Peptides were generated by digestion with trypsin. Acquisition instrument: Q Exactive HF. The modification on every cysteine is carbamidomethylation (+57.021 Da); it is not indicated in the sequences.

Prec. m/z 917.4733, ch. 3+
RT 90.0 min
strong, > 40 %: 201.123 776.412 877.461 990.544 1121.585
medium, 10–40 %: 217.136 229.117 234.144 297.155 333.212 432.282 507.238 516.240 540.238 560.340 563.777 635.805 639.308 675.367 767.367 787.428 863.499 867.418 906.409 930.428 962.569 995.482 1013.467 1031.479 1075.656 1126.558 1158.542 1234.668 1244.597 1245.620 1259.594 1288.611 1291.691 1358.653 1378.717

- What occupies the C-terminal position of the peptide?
  Lysine, K.

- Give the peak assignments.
  234.144 y2 | 333.212 y3 | 432.282 y4 | 560.340 y5 | 675.367 y6 | 776.412 y7 | 877.461 y8 | 990.544 y9 | 1121.585 y10 | 1234.668 y11 | 1291.691 y12 | 1378.717 y13 | 229.117 b2 | 639.308 b6 | 867.418 b8 | 995.482 b9 | 1158.542 b10 | 1259.594 b11 | 201.123 a2 | 297.155 internal-PAQ | 540.238 internal-PAQNE

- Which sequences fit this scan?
  DIPAQNEVQYTLSGIMLTTDQVVSK [99%]

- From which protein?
  AP complex subunit beta (A0A7M7IQT8), residues 836 to 860; number of other genes with the same peptide: 1.

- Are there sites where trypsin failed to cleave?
  No site was missed.

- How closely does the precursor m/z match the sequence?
  Calculated m/z 917.4687 implies an error of +5.0 ppm.

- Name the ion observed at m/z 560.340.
  The peak at m/z 560.340 is assigned to y5, which represents the last 5 residues (QVVSK), charge 1+.